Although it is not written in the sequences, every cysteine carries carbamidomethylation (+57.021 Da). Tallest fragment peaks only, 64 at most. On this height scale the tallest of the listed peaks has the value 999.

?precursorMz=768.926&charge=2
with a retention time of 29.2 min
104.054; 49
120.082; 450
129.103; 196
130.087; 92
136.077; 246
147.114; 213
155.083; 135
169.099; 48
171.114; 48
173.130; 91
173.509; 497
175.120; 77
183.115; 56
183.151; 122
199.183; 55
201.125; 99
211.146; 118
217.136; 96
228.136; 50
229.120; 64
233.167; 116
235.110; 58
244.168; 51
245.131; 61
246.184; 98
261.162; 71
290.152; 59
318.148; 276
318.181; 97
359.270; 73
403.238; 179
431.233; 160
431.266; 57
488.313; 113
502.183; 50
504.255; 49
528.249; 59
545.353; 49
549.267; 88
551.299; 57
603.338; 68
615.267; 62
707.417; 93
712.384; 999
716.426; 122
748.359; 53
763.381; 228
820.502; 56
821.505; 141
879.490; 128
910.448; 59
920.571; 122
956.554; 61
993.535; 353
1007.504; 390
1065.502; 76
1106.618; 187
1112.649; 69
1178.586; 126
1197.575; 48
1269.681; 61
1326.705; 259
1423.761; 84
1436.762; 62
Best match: IPGYINYLDELVK
Confidence in the match: 0.99
Other contenders: none found
Intensity explained: 54%; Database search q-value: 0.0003; From protein: Peroxiredoxin AHP1 (AHP1, P38013); Protein's organism: Saccharomyces cerevisiae; Measured neutral mass: 1535.837 Da; Residues the ladder does not order: none
Peak labels: y1+ +K = 147.114; y2+ +V = 246.184; y3+ +L = 359.270; y4+ +E = 488.313; y5+ +D = 603.338; y6+ +L = 716.426; y7+ +Y = 879.490; y8+ +N = 993.535; y9+ +I = 1106.618; y10+ +Y = 1269.681; y11+ +G = 1326.705; y12+ +P = 1423.761; y12++ = 712.384; b2+ +IP = 211.146; b4+ +GY = 431.233; b10+ = 1178.586; y1-H2O+ = 129.103; y1-NH3+ = 130.087; a2+ = 183.151; a4+ = 403.238; int PG = 155.083; int LD-CO = 201.125; int IN = 228.136; int LD = 229.120; int PGY = 318.148; imm Y = 136.077

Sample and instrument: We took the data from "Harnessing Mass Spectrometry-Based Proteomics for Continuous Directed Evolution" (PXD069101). Organism(s): Saccharomyces cerevisiae. Sample details: method: nano C18 LC, Orbitrap Fusion DDA, label-free. The proteins underwent trypsin digestion. Peptides were fragmented with HCD.